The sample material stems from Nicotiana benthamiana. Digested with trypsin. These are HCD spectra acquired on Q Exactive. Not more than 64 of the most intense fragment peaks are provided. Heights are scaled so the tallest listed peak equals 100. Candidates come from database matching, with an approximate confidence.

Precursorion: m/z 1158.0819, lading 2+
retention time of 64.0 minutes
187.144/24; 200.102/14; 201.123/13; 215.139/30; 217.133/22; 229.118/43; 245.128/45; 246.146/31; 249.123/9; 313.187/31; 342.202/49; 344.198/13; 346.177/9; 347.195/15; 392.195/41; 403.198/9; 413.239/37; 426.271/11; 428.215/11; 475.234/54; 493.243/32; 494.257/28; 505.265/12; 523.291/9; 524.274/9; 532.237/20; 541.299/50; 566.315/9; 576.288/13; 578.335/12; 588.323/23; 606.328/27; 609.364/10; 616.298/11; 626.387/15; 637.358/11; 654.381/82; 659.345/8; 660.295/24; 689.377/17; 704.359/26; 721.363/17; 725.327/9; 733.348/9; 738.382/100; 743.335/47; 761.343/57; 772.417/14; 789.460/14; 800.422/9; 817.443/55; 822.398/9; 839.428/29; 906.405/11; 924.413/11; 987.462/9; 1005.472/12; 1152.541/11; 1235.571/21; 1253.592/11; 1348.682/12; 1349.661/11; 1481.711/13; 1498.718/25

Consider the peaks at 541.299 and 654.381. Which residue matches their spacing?
Subtraction gives 113.082, which matches the residue mass of leucine or isoleucine (L/I) (113.084).

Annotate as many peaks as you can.
738.382: y6, 654.381: b6, 817.443: b7, 541.299: b5, 342.202: b3, 245.128: int(PF), 229.118: b2, 392.195: int(PFF), 413.239: b4, 493.243: int(TPFF), 313.187: int(LAQ), 246.146: y2, 215.139: int(TL), 839.428: y7, 494.257: y4, 606.328: int(PFFTL), 1498.718: y14, 187.144: int(TL-28), 217.133: int(PF-28), 532.237: int(PSFAE), 626.387: a6, 347.195: y3, 200.102: int(AQ), 201.123: a2, 1348.682: b12, 426.271: int(LLAQ), 637.358: b6-17, 249.123: int(FT), 523.291: b5-18, 822.398: y7-17, 800.422: b7-17, 403.198: int(PSFA), 524.274: b5-17, 346.177: int(TPF)

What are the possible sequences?
DLLAQLYPSFAEGATPFFTLN (almost certain, 99%)

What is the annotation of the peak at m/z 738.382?
The ion observed at m/z 738.382 is y6. It represents the last 6 residues (PFFTLN), charge 1+.

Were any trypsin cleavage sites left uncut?
It has none.

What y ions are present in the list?
y2, y3, y4, y6, y7 and y14.

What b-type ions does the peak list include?
b2, b3, b4, b5, b6, b7 and b12.